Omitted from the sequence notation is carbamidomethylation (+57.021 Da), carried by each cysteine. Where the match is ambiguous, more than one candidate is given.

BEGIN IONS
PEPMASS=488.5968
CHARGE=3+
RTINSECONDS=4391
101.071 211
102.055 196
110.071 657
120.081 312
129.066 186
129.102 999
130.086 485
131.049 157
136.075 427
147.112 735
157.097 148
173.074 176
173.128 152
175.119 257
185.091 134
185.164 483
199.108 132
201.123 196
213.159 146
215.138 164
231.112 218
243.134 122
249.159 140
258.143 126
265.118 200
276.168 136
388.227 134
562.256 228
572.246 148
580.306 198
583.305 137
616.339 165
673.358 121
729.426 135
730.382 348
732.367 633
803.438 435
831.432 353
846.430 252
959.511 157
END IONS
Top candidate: VLEYLNQEKAEK (prob. 90%)
Modifications: none | Calculated monoisotopic mass: 1462.7668 Da | Precursor error: +1.2 ppm | Explained intensity: 39% | Backbone bonds with an ion: 4 of 11 | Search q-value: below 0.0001 | Observed mass: 1462.769 Da | Order not fixed by the main ion series: V1-L2, E3-Y4, N6-E11
Annotation: y1 147.112 | y7 846.430 | y8 959.511 | b2 213.159 | y1-H2O 129.102 | y1-NH3 130.086 | y2-H2O 258.143 | a2 185.164 | imm Q 101.071 | imm E 102.055 | imm Y 136.075

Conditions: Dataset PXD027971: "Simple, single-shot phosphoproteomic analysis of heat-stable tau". The study covers Macaca mulatta and Rattus norvegicus. Conditions of this sample: material: dorsolateral prefrontal cortex; time: 28.6 years of age; age group: aged; extract: heat-stable fraction, total lysate (unenriched). The peptides result from digestion with trypsin. Measured on Q Exactive.